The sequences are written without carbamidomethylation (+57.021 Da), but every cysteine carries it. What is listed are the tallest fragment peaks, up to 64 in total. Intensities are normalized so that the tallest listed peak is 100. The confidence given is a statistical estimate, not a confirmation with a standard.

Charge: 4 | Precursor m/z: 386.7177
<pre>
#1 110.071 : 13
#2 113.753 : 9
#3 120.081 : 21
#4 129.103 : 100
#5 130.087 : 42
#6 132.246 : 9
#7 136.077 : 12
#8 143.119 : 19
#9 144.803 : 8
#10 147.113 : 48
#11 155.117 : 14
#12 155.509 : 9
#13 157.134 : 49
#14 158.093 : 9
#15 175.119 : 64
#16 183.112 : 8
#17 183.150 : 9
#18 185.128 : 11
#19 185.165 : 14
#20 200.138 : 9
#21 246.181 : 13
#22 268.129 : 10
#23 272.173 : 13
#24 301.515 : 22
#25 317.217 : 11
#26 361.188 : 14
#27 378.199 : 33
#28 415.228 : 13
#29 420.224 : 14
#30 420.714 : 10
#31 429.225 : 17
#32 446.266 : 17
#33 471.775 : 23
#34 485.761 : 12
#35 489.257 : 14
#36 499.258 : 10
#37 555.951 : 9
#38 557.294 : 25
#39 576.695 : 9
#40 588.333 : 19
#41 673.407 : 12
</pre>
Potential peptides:
  KAGVDRETIQEAVK (near certain, 99%)
Calculated monoisotopic mass: 1542.8366 Da
Precursor mass error: +3.3 ppm
Explained intensity: 41%
Source protein: Alkyl hydroperoxide reductase AhpD (ahpD, A0ABY6IEJ6)
Residues: 144-157
Order not fixed by the main ion series: K1-A2, G3-T8
Peak labels:
<pre>
#1 110.071 : 13 = unassigned
#2 113.753 : 9 = unassigned
#3 120.081 : 21 = unassigned
#4 129.103 : 100 = y1-H2O
#5 130.087 : 42 = y1-NH3
#6 132.246 : 9 = unassigned
#7 136.077 : 12 = unassigned
#8 143.119 : 19 = unassigned
#9 144.803 : 8 = unassigned
#10 147.113 : 48 = y1
#11 155.117 : 14 = unassigned
#12 155.509 : 9 = unassigned
#13 157.134 : 49 = unassigned
#14 158.093 : 9 = unassigned
#15 175.119 : 64 = unassigned
#16 183.112 : 8 = b2-NH3
#17 183.150 : 9 = unassigned
#18 185.128 : 11 = unassigned
#19 185.165 : 14 = unassigned
#20 200.138 : 9 = b2
#21 246.181 : 13 = y2
#22 268.129 : 10 = unassigned
#23 272.173 : 13 = unassigned
#24 301.515 : 22 = unassigned
#25 317.217 : 11 = y3
#26 361.188 : 14 = unassigned
#27 378.199 : 33 = unassigned
#28 415.228 : 13 = unassigned
#29 420.224 : 14 = b8-H2O 2+
#30 420.714 : 10 = b8-NH3 2+
#31 429.225 : 17 = b8 2+
#32 446.266 : 17 = y4
#33 471.775 : 23 = unassigned
#34 485.761 : 12 = b9 2+
#35 489.257 : 14 = unassigned
#36 499.258 : 10 = unassigned
#37 555.951 : 9 = unassigned
#38 557.294 : 25 = y5-NH3
#39 576.695 : 9 = unassigned
#40 588.333 : 19 = unassigned
#41 673.407 : 12 = unassigned
</pre>

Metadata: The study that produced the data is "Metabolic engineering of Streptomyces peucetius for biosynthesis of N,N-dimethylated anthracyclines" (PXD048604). Sample from Streptomyces peucetius subsp. caesius. The digest was prepared with trypsin. Measured on Q Exactive HF (HCD).